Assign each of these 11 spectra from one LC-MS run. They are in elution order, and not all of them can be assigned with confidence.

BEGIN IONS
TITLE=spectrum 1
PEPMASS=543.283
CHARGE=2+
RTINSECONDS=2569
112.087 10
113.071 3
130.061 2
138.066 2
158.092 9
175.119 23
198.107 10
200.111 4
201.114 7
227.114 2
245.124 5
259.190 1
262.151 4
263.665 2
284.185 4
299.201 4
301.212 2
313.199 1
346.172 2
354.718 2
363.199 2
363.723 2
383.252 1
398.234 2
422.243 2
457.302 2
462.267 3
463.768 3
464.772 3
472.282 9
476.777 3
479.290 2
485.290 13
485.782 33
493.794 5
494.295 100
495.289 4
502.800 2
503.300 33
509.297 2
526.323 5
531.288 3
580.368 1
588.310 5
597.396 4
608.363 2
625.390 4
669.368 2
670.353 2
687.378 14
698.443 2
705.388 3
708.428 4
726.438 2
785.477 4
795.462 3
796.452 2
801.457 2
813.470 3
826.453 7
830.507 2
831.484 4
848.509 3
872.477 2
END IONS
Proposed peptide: [+144.1021]-RVGS[+79.9663]VTSR
Confidence: 99%
Intensity explained: 50%
Order not shown by the fragments: V2-G3
Fragment assignments:
| m/z | ion |
|---|---|
| 112.087 | imm R-NH3 |
| 158.092 | y1-NH3 |
| 175.119 | y1 |
| 245.124 | y2-NH3 |
| 262.151 | y2 |
| 263.665 | b4-H3PO4++ |
| 301.212 | b1 |
| 313.199 | b5-H3PO4++ |
| 346.172 | y3-NH3 |
| 363.199 | y3 |
| 363.723 | b6-H3PO4++ |
| 383.252 | b2-NH3 |
| 457.302 | b3 |
| 462.267 | y4 |
| 494.295 | prec-H3PO4++ |
| 526.323 | b4-H3PO4 |
| 531.288 | y5-H3PO4 |
| 588.310 | y6-H3PO4 |
| 625.390 | b5-H3PO4 |
| 687.378 | y7-H3PO4 |
| 726.438 | b6-H3PO4 |
| 813.470 | b7-H3PO4 |

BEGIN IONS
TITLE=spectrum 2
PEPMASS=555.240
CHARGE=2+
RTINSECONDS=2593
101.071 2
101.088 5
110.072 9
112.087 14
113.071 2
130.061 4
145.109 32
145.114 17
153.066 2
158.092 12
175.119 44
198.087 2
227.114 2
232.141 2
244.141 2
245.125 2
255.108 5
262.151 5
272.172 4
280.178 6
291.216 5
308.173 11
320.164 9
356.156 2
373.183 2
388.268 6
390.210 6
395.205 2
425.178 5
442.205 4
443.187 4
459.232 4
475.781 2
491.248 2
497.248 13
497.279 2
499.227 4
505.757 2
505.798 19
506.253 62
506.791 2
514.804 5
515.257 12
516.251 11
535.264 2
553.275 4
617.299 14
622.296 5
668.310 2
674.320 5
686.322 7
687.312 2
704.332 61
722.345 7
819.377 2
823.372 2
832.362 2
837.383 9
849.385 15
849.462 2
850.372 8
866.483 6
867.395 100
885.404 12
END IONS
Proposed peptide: [+144.1021]-YSTGS[+79.9663]QSR
Confidence: 99%
Intensity explained: 49%
Order not shown by the fragments: T3-G4
Fragment assignments:
| m/z | ion |
|---|---|
| 101.071 | imm Q |
| 112.087 | imm R-NH3 |
| 145.109 | cleaved tag |
| 158.092 | y1-NH3 |
| 175.119 | y1 |
| 244.141 | y2-H2O |
| 245.125 | y2-NH3 |
| 262.151 | y2 |
| 280.178 | a1 |
| 308.173 | b1 |
| 373.183 | y3-NH3 |
| 390.210 | y3 |
| 395.205 | b2 |
| 459.232 | y4-H3PO4 |
| 506.253 | prec-H3PO4++ |
| 516.251 | y5-H3PO4 |
| 535.264 | b4-H2O |
| 553.275 | b4 |
| 617.299 | y6-H3PO4 |
| 622.296 | b5-H3PO4 |
| 704.332 | y7-H3PO4 |
| 837.383 | b7-H3PO4 |

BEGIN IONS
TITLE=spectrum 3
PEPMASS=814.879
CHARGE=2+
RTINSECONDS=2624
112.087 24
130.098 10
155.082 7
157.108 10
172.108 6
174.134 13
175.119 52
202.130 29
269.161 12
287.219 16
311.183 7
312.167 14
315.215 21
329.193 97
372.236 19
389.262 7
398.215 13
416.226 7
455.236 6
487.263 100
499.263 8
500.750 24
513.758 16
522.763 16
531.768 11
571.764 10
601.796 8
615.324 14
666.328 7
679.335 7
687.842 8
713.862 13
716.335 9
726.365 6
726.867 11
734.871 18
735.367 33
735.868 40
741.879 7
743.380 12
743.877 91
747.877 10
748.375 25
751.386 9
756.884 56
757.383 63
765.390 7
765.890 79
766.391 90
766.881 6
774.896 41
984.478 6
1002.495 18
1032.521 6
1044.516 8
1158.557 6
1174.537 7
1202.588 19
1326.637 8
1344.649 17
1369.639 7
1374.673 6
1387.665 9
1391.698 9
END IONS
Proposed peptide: [+144.1021]-GLGDQSSSRTS[+79.9663]PGR
Confidence: 90%
Competing matches: [+144.1021]-GLGDQSSSRT[+79.9663]SPGR 5%
Intensity explained: 49%
Order not shown by the fragments: S6-R9, T10-S11, P12-G13
Fragment assignments (best match):
| m/z | ion |
|---|---|
| 112.087 | imm R-NH3 |
| 157.108 | y1-H2O |
| 174.134 | a1 |
| 175.119 | y1 |
| 202.130 | b1 |
| 287.219 | a2 |
| 311.183 | y3-H2O |
| 312.167 | y3-NH3 |
| 315.215 | b2 |
| 329.193 | y3 |
| 372.236 | b3 |
| 398.215 | y4-H3PO4 |
| 487.263 | b4 |
| 499.263 | y5-H3PO4 |
| 522.763 | y10-H3PO4++ |
| 601.796 | b11-H3PO4++ |
| 615.324 | b5 |
| 765.890 | prec-H3PO4++ |
| 766.391 | prec-H3PO4++ isotope |
| 1032.521 | b9 |
| 1044.516 | y10-H3PO4 |
| 1202.588 | b11-H3PO4 |

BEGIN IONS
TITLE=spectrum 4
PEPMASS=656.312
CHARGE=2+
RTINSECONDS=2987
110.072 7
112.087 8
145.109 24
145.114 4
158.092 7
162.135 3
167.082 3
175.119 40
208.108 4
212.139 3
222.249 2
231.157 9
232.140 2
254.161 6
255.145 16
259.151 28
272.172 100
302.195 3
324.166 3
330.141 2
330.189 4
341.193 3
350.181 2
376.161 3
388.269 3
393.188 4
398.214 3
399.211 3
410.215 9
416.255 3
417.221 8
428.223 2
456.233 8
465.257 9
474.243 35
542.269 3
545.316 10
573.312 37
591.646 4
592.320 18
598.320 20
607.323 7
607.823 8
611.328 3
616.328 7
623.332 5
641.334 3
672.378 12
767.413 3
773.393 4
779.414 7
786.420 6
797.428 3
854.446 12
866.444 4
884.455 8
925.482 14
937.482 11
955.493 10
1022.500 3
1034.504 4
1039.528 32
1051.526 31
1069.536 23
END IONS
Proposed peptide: [+144.1021]-NASGVVNSS[+79.9663]PR
Confidence: 98%
Intensity explained: 64%
Order not shown by the fragments: S8-S9
Fragment assignments:
| m/z | ion |
|---|---|
| 112.087 | imm R-NH3 |
| 145.109 | cleaved tag |
| 158.092 | y1-NH3 |
| 175.119 | y1 |
| 231.157 | a1 |
| 254.161 | y2-H2O |
| 255.145 | y2-NH3 |
| 259.151 | b1 |
| 272.172 | y2 |
| 302.195 | a2 |
| 330.189 | b2 |
| 341.193 | y3-H3PO4 |
| 399.211 | b3-H2O |
| 417.221 | b3 |
| 428.223 | y4-H3PO4 |
| 456.233 | b4-H2O |
| 474.243 | b4 |
| 542.269 | y5-H3PO4 |
| 545.316 | a5 |
| 573.312 | b5 |
| 607.323 | prec-H3PO4++ |
| 607.823 | prec-H3PO4++ isotope |
| 641.334 | y6-H3PO4 |
| 672.378 | b6 |
| 786.420 | b7 |
| 797.428 | y8-H3PO4 |
| 884.455 | y9-H3PO4 |
| 955.493 | y10-H3PO4 |
| 1039.528 | b10-H3PO4 |

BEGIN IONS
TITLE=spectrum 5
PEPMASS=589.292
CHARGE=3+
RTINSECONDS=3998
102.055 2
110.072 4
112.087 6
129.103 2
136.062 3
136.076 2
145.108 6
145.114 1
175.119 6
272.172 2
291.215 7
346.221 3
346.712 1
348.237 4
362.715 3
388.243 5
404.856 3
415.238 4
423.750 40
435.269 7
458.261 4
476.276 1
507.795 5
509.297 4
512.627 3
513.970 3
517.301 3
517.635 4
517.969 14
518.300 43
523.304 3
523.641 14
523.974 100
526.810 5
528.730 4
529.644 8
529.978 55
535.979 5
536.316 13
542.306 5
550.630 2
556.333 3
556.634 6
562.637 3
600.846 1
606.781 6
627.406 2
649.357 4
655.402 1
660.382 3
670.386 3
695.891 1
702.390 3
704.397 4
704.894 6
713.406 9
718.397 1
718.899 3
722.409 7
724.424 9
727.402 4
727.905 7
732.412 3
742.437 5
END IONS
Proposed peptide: [+144.1021]-SRVS[+79.9663]VS[+79.9663]PGRTSGK[+144.1021]
Confidence: 75%
Competing matches: [+144.1021]-S[+79.9663]RVSVS[+79.9663]PGRTSGK[+144.1021] 20%
Fragment assignments (best match):
| m/z | ion |
|---|---|
| 112.087 | imm R-NH3 |
| 145.108 | cleaved tag |
| 291.215 | y1 |
| 346.712 | y5++ |
| 348.237 | y2 |
| 388.243 | b2 |
| 415.238 | y7-NH3++ |
| 423.750 | y7++ |
| 435.269 | y3 |
| 458.261 | y8-H3PO4++ |
| 507.795 | y9-H3PO4++ |
| 518.300 | y4-H2O |
| 536.316 | y4 |
| 556.333 | b4-H3PO4 |
| 556.634 | prec-H3PO4+++ |
| 655.402 | b5-H3PO4 |
| 732.412 | y6-NH3 |

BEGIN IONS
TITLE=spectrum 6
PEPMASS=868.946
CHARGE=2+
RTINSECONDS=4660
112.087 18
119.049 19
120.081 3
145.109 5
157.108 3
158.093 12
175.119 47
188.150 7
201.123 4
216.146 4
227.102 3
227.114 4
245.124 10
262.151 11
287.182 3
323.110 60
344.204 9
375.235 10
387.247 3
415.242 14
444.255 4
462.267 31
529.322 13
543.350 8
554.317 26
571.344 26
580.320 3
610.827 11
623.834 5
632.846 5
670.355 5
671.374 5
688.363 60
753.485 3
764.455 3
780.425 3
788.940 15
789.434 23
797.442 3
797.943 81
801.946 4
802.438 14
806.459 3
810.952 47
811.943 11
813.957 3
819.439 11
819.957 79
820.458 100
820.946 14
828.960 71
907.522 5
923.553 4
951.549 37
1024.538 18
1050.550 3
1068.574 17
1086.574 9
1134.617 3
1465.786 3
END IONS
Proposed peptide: [+144.1021]-AAGARPLTS[+79.9663]PESLSR
Confidence: 98%
Intensity explained: 54%
Order not shown by the fragments: P6-S9, P10-E11
Fragment assignments:
| m/z | ion |
|---|---|
| 112.087 | imm R-NH3 |
| 145.109 | cleaved tag |
| 157.108 | y1-H2O |
| 158.093 | y1-NH3 |
| 175.119 | y1 |
| 188.150 | a1 |
| 201.123 | SL internal |
| 216.146 | b1 |
| 227.102 | PE internal |
| 245.124 | y2-NH3 |
| 262.151 | y2 |
| 287.182 | b2 |
| 344.204 | b3 |
| 375.235 | y3 |
| 387.247 | a4 |
| 415.242 | b4 |
| 444.255 | y4-H2O |
| 462.267 | y4 |
| 543.350 | a5 |
| 554.317 | b5-NH3 |
| 571.344 | b5 |
| 632.846 | b12-H3PO4++ |
| 670.355 | y6-H2O |
| 688.363 | y6 |
| 764.455 | b7-NH3 |
| 819.957 | prec-H3PO4++ |
| 820.458 | prec-H3PO4++ isotope |
| 951.549 | b9-H3PO4 |
| 1068.574 | y10-H3PO4 |

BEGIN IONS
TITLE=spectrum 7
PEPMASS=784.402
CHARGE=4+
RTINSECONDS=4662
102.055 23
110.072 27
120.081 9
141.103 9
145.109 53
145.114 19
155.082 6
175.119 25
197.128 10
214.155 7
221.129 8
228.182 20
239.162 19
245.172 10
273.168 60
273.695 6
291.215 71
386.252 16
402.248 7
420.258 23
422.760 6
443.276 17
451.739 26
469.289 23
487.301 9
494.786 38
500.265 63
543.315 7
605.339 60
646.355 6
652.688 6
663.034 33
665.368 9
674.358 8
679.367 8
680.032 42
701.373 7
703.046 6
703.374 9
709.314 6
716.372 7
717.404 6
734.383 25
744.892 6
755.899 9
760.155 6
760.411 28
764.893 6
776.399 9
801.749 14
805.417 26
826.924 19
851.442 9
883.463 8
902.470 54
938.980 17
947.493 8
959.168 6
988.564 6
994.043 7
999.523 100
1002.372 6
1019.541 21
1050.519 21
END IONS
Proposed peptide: [+144.1021]-QLTFTAEDSGK[+144.1021]ESK[+144.1021]T[+79.9663]PPAEGQEK[+144.1021]
Confidence: 30%
Competing matches: [+144.1021]-QLTFTAEDS[+79.9663]GK[+144.1021]ESK[+144.1021]TPPAEGQEK[+144.1021] 30%; [+144.1021]-QLTFTAEDSGK[+144.1021]ES[+79.9663]K[+144.1021]TPPAEGQEK[+144.1021] 30%
Fragment assignments (best match):
| m/z | ion |
|---|---|
| 102.055 | imm E |
| 120.081 | imm F |
| 145.109 | cleaved tag |
| 245.172 | a1 |
| 273.168 | b1 |
| 291.215 | y1 |
| 386.252 | b2 |
| 402.248 | y2-H2O |
| 420.258 | y2 |
| 451.739 | y7++ |
| 469.289 | b3-H2O |
| 487.301 | b3 |
| 500.265 | y8++ |
| 605.339 | y4 |
| 716.372 | y5-H2O |
| 717.404 | b5-H2O |
| 734.383 | y5 |
| 805.417 | y6 |
| 902.470 | y7 |
| 994.043 | y15-H3PO4++ |
| 999.523 | y8 |
| 1019.541 | b15-H3PO4++ |
| 1050.519 | b8 |

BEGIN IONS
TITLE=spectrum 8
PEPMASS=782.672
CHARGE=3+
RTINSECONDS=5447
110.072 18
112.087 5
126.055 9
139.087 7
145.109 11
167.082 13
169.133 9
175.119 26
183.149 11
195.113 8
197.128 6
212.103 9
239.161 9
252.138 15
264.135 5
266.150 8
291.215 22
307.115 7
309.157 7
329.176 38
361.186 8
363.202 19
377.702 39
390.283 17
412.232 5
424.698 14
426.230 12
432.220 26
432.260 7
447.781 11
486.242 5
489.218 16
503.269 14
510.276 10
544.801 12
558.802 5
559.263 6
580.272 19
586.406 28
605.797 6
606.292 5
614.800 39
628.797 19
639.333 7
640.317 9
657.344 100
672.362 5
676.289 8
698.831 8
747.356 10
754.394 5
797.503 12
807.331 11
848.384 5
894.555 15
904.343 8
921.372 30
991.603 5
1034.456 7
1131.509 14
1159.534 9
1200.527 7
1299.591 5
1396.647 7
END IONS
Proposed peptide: [+144.1021]-SRDAT[+79.9663]PPVS[+79.9663]PINMEDQER
Confidence: 99%
Intensity explained: 51%
Order not shown by the fragments: S1-D3, A4-S9, E14-D15, Q16-E17
Fragment assignments:
| m/z | ion |
|---|---|
| 112.087 | imm R-NH3 |
| 145.109 | cleaved tag |
| 169.133 | PV-CO internal |
| 175.119 | y1 |
| 195.113 | PP internal |
| 197.128 | PV internal |
| 252.138 | b3++ |
| 329.176 | b5-H3PO4++ |
| 377.702 | b6-H3PO4++ |
| 426.230 | b7-H3PO4++ |
| 432.220 | y3 |
| 486.242 | b3-NH3 |
| 503.269 | b3 |
| 559.263 | b9-H3PO4++ |
| 657.344 | b5-H3PO4 |
| 676.289 | y5 |
| 698.831 | y12-H3PO4++ |
| 747.356 | y13-H3PO4++ |
| 754.394 | b6-H3PO4 |
| 807.331 | y6 |
| 904.343 | y7-NH3 |
| 921.372 | y7 |
| 1034.456 | y8 |
| 1131.509 | y9 |
| 1200.527 | y10-H3PO4 |
| 1299.591 | y11-H3PO4 |
| 1396.647 | y12-H3PO4 |

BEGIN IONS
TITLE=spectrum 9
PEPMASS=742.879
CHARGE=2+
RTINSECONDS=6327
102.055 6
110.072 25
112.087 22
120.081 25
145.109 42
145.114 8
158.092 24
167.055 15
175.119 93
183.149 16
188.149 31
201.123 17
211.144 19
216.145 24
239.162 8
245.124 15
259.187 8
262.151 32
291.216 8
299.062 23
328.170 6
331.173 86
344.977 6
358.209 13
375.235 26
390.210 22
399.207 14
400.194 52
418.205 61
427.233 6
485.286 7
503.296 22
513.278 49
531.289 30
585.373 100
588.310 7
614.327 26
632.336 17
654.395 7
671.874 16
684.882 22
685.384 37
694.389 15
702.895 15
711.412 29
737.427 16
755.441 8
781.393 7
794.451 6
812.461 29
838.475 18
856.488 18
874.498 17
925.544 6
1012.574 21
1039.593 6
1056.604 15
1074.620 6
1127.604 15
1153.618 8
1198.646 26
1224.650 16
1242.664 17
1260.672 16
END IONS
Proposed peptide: [+144.1021]-ADSLTTS[+79.9663]PILSR
Confidence: 98%
Intensity explained: 63%
Order not shown by the fragments: T6-S7, P8-I9
Fragment assignments:
| m/z | ion |
|---|---|
| 112.087 | imm R-NH3 |
| 145.109 | cleaved tag |
| 158.092 | y1-NH3 |
| 175.119 | y1 |
| 183.149 | PI-CO internal |
| 188.149 | a1 |
| 201.123 | SL internal |
| 211.144 | PI internal |
| 216.145 | b1 |
| 245.124 | y2-NH3 |
| 262.151 | y2 |
| 331.173 | b2 |
| 358.209 | y3-NH3 |
| 375.235 | y3 |
| 390.210 | a3 |
| 400.194 | b3-H2O |
| 418.205 | b3 |
| 485.286 | y9-H3PO4++ |
| 503.296 | a4 |
| 513.278 | b4-H2O |
| 531.289 | b4 |
| 585.373 | y5 |
| 614.327 | b5-H2O |
| 632.336 | b5 |
| 654.395 | y6-H3PO4 |
| 755.441 | y7-H3PO4 |
| 856.488 | y8-H3PO4 |
| 1056.604 | y10-H3PO4 |

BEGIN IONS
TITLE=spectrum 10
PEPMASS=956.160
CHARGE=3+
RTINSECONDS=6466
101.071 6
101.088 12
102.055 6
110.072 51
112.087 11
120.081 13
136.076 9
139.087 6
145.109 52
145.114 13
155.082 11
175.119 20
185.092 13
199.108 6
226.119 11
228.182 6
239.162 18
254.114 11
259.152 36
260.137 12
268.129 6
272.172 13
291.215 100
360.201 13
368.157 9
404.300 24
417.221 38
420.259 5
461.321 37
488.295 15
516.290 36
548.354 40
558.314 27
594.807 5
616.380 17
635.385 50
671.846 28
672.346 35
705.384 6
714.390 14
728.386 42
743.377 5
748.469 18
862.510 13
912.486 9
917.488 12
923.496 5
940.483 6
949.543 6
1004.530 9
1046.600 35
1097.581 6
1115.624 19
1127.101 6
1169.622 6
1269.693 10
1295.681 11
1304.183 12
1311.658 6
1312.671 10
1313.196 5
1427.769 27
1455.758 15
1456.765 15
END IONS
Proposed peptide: [+144.1021]-NTGVSSASRPSPGIPTS[+79.9663]PSNLSSGLK[+144.1021]
Confidence: 98%
Intensity explained: 69%
Order not shown by the fragments: S5-R9, P10-S11, P12-G13, P15-S17
Fragment assignments:
| m/z | ion |
|---|---|
| 112.087 | imm R-NH3 |
| 145.109 | cleaved tag |
| 155.082 | PG internal |
| 185.092 | PS internal |
| 199.108 | PT internal |
| 259.152 | b1 |
| 291.215 | y1 |
| 360.201 | b2 |
| 404.300 | y2 |
| 417.221 | b3 |
| 461.321 | y3 |
| 488.295 | a4 |
| 516.290 | b4 |
| 548.354 | y4 |
| 558.314 | y10-H3PO4++ |
| 594.807 | b11++ |
| 635.385 | y5 |
| 671.846 | b13++ |
| 672.346 | b6-H2O |
| 728.386 | b14++ |
| 743.377 | b7-H2O |
| 748.469 | y6 |
| 862.510 | y7 |
| 923.496 | prec-H3PO4+++ |
| 949.543 | y8 |
| 1004.530 | b9 |
| 1046.600 | y9 |
| 1115.624 | y10-H3PO4 |
| 1127.101 | y22-H3PO4++ |
| 1427.769 | a14 |
| 1455.758 | b14 |
| 1456.765 | b14 isotope |

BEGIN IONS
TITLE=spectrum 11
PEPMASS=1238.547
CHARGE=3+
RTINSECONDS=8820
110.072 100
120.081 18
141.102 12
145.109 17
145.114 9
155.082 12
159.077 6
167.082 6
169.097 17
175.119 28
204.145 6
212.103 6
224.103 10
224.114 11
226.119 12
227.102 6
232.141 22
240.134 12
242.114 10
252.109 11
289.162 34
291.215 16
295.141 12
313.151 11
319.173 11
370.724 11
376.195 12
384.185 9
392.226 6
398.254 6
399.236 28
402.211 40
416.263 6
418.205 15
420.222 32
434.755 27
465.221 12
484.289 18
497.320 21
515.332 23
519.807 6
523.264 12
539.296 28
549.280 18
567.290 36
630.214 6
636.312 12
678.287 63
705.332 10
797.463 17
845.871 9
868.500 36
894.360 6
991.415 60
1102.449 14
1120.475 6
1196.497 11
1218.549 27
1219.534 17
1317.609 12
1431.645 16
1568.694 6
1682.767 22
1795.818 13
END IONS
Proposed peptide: [+144.1021]-SSTFS[+79.9663]SFDNDIENHLIGGHNVVQPTDMEENR
Confidence: 60%
Competing matches: [+144.1021]-SSTFSS[+79.9663]FDNDIENHLIGGHNVVQPTDMEENR 35%
Fragment assignments (best match):
| m/z | ion |
|---|---|
| 110.072 | imm H |
| 120.081 | imm F |
| 145.109 | cleaved tag |
| 175.119 | y1 |
| 204.145 | a1 |
| 224.114 | NH-CO internal |
| 226.119 | QP internal |
| 232.141 | b1 |
| 252.109 | NH internal |
| 289.162 | y2 |
| 319.173 | b2 |
| 392.226 | a3 |
| 402.211 | b3-H2O |
| 418.205 | y3 |
| 420.222 | b3 |
| 539.296 | a4 |
| 549.280 | b4-H2O |
| 567.290 | b4 |
| 636.312 | b5-H3PO4 |
| 678.287 | y5 |
| 894.360 | y7 |
| 991.415 | y8 |
| 1102.449 | y9-NH3 |
| 1218.549 | y10 |
| 1317.609 | y11 |
| 1431.645 | y12 |
| 1568.694 | y13 |
| 1682.767 | y15 |
| 1795.818 | y16 |

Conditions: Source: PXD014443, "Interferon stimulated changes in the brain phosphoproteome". Origin (species): Mus musculus. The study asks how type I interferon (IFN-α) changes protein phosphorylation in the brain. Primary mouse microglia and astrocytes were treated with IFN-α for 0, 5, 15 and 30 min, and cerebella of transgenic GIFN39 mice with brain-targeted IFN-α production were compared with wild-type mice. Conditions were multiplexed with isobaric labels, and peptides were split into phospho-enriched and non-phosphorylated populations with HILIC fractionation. Sample details: material: primary astrocytes; extract: singly phosphorylated peptides; fraction: 2. Cleavage enzyme: trypsin. For these measurements the instrument was Q Exactive.